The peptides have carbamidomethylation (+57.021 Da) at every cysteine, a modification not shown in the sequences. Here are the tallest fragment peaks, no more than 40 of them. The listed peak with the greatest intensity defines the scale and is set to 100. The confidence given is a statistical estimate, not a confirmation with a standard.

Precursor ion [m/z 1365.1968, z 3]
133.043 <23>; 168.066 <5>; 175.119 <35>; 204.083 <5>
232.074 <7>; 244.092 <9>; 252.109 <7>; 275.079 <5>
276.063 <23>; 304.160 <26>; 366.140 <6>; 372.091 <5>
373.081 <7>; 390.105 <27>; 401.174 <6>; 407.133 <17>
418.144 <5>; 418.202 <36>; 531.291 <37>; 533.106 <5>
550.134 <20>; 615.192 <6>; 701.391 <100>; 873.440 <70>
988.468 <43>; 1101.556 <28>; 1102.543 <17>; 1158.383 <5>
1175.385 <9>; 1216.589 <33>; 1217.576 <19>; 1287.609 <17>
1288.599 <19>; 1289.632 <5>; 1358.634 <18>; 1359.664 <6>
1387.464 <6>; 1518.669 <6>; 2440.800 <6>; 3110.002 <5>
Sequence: CDNCPYNHNPDQADTDNN(deam)GEGDACAADIDGDGILNER
ID confidence: 65%
Other contenders: CDNCPYNHNPDQADTDN(deam)NGEGDACAADIDGDGILNER, 15%; CDNCPYNHNPDQ(deam)ADTDNNGEGDACAADIDGDGILNER, 5%
Measured neutral mass: 4092.569 Da
Annotation for the leading candidate:
133.043 <23> <a1>; 168.066 <5> <unknown>; 175.119 <35> <y1>; 204.083 <5> <unknown>
232.074 <7> <int AC>; 244.092 <9> <int DQ>; 252.109 <7> <int NH>; 275.079 <5> <int NC>
276.063 <23> <b2>; 304.160 <26> <y2>; 366.140 <6> <unknown>; 372.091 <5> <b3-H2O>
373.081 <7> <b3-NH3>; 390.105 <27> <b3>; 401.174 <6> <y3-NH3>; 407.133 <17> <unknown>
418.144 <5> <unknown>; 418.202 <36> <y3>; 531.291 <37> <y4>; 533.106 <5> <b4-NH3>
550.134 <20> <b4>; 615.192 <6> <unknown>; 701.391 <100> <y6>; 873.440 <70> <y8>
988.468 <43> <y9>; 1101.556 <28> <y10>; 1102.543 <17> <unknown>; 1158.383 <5> <b9-NH3>
1175.385 <9> <b9>; 1216.589 <33> <y11>; 1217.576 <19> <unknown>; 1287.609 <17> <y12>
1288.599 <19> <unknown>; 1289.632 <5> <unknown>; 1358.634 <18> <y13>; 1359.664 <6> <unknown>
1387.464 <6> <b11>; 1518.669 <6> <y14>; 2440.800 <6> <unknown>; 3110.002 <5> <unknown>

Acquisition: The origin of the sample is Homo sapiens. The sample: material: PBMC supernatant (secretome). Digest: trypsin. Tandem mass spectra were obtained by HCD.